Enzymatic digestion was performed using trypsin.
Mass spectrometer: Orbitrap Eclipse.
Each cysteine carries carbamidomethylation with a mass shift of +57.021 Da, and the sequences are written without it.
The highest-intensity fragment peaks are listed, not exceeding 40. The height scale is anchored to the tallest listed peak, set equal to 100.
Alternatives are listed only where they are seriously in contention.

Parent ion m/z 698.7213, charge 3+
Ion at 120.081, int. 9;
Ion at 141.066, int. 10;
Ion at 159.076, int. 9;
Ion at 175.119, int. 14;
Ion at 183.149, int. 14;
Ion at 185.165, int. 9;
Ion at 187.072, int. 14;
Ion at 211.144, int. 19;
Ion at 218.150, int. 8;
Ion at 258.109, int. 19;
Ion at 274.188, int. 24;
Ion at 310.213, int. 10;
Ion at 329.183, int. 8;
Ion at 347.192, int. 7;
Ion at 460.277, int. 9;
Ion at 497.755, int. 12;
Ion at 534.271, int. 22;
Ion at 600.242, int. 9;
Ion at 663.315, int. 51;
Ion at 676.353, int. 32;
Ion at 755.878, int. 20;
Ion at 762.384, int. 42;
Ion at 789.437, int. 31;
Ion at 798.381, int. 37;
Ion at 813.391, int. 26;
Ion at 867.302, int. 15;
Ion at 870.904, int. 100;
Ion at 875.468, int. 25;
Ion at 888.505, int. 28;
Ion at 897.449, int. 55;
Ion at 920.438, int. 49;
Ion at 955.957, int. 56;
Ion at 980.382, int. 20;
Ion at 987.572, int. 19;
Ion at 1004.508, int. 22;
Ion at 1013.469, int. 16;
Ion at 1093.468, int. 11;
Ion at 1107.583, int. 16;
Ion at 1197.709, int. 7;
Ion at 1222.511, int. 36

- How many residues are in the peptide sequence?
  19 residues in total.

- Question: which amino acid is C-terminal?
  It is lysine (K).

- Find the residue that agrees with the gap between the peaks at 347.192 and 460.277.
  Observed 113.085, residue mass 113.084, matched to leucine or isoleucine (L/I).

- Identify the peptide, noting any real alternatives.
  FAEHDVVVPLVVISELEAK
Certainty: firm, 99%
Lower-ranked matches: none in contention

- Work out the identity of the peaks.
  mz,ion
218.150,y2
347.192,y3
460.277,y4
676.353,y6
789.437,y7
888.505,y8
987.572,y9
1197.709,y11
600.242,b5
798.381,b7
897.449,b8
497.755,b9^2
1107.583,b10
329.183,y3-H2O
310.213,internal-VPL
120.081,imm F